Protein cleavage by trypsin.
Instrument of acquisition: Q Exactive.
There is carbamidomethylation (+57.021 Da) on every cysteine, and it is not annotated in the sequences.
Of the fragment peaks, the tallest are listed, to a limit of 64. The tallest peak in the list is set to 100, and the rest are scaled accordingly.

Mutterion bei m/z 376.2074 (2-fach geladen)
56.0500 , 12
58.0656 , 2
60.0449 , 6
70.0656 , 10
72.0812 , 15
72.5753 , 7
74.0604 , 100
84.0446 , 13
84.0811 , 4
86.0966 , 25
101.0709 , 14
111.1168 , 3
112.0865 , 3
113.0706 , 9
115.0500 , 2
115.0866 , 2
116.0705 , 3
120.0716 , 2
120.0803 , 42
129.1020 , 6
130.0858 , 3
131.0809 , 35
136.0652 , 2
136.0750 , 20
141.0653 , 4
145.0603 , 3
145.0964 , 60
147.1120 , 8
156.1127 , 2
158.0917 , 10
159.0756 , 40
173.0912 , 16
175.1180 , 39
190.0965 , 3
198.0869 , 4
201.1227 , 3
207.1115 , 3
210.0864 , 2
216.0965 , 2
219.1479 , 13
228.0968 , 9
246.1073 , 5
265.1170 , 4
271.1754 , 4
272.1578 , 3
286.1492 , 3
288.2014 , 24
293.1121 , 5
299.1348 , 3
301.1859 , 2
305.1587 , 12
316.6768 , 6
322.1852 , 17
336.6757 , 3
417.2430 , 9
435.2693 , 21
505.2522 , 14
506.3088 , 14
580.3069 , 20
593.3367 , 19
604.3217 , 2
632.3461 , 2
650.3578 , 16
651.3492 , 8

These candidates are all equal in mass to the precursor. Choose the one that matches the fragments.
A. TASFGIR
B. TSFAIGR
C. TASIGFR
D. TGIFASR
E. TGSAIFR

E - TGSAIFR. Matched fragment ions of the b and y series: 4 for A, 2 for B, 4 for C, 5 for D and 8 for E.

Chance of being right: 0.99
Labelled peaks:
74.0604,a1
120.0803,imm F
159.0756,b2
175.1180,y1
131.0809,a2
86.0966,imm L/I
435.2693,y3
593.3367,y5
322.1852,y2
650.3578,y6
506.3088,y4
305.1587,y2-NH3
158.0917,y1-NH3
228.0968,b3-H2O
316.6768,y6-H2O++
60.0449,imm S
246.1073,b3
198.0869,int GSA-H2O
141.0653,b2-H2O
112.0865,imm R-NH3
272.1578,int SAI
299.1348,b4-H2O
145.0603,int GS
632.3461,y6-H2O
216.0965,int GSA